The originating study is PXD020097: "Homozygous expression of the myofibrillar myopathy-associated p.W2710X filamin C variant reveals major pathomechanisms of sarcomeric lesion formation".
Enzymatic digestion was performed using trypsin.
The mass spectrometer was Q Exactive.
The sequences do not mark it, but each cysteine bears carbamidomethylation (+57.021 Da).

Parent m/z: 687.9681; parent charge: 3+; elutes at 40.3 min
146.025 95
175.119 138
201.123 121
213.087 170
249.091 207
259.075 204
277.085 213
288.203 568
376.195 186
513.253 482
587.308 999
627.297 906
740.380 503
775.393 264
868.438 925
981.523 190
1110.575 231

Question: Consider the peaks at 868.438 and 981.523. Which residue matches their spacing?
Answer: Between the peaks lies a gap of 113.085, matching leucine or isoleucine (L/I), for which the residue mass is 113.084.

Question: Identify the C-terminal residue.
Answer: Residue: arginine (R).

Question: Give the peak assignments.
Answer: 175.119: y1+, 376.195: y3+, 513.253: y4+, 627.297: y5+, 740.380: y6+, 868.438: y7+, 981.523: y8+, 1110.575: y9+, 277.085: b2+, 213.087: b2-CH4SO+, 259.075: b2-H2O+, 249.091: a2+

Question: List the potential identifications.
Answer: {"M(ox)EGDLNEM(ox)EIQLNHSNR": 0.99}

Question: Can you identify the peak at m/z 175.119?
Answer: That's y1+ at m/z 175.119, in other words the last residue (R), charge 1+.

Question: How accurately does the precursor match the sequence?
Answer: Error in ppm: -3.2 (calculated m/z 687.9703).

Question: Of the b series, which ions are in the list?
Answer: b2.